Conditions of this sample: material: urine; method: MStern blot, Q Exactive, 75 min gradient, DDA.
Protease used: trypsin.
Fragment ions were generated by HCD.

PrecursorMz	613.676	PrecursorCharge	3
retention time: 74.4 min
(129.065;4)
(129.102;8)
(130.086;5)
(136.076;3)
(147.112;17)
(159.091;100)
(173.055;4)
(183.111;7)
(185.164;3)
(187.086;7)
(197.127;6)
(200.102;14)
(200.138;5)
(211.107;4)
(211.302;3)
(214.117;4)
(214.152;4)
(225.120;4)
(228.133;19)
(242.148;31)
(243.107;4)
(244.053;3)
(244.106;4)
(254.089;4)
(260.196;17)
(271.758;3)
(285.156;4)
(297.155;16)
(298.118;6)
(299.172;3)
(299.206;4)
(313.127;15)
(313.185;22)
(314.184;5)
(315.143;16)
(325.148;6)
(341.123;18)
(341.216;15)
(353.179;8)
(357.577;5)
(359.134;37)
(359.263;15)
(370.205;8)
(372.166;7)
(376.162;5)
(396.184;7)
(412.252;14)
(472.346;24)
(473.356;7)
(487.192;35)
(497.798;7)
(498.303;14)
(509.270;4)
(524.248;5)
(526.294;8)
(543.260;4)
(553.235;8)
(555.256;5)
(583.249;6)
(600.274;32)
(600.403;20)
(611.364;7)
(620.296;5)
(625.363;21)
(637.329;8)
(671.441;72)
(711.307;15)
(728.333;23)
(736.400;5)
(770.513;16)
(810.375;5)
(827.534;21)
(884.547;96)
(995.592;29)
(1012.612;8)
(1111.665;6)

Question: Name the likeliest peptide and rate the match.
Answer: DGWQLQVQGGVAQLVIK
Assignment confidence: very strong

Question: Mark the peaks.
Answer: 147.112 [y1 +K], 260.196 [y2 +I], 359.263 [y3 +V], 472.346 [y4 +L], 600.403 [y5 +Q], 671.441 [y6 +A], 770.513 [y7 +V], 827.534 [y8 +G], 884.547 [y9 +G], 1012.612 [y10 +Q], 1111.665 [y11 +V], 173.055 [b2 +DG], 359.134 [b3 +W], 487.192 [b4 +Q], 600.274 [b5 +L], 728.333 [b6 +Q], 129.102 [y1-H2O], 130.086 [y1-NH3], 995.592 [y10-NH3], 498.303 [y10-NH3++], 341.123 [b3-H2O], 583.249 [b5-NH3], 711.307 [b6-NH3], 810.375 [b7-NH3], 200.102 [int. AQ], 200.138 [int. QV-CO], 214.117 [int. GGV], 214.152 [int. QL-CO], 228.133 [int. QV], 242.148 [int. QL], 243.107 [int. QGG], 244.106 [int. GW], 285.156 [int. VQG], 299.172 [int. VAQ], 313.185 [int. AQL], 315.143 [int. WQ], 341.216 [int. LQV], 370.205 [int. QLQ], 372.166 [int. GWQ], 412.252 [int. VAQL], 159.091 [imm(W)]

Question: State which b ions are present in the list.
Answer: b2, b3, b4, b5 and b6.

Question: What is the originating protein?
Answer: Secreted and transmembrane protein 1 (SECTM1, Q8WVN6), residues 89 to 105.

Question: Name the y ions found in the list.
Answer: y1, y2, y3, y4, y5, y6, y7, y8, y9, y10 and y11.

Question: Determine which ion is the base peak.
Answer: m/z 159.091: imm(W), the immonium ion of tryptophan.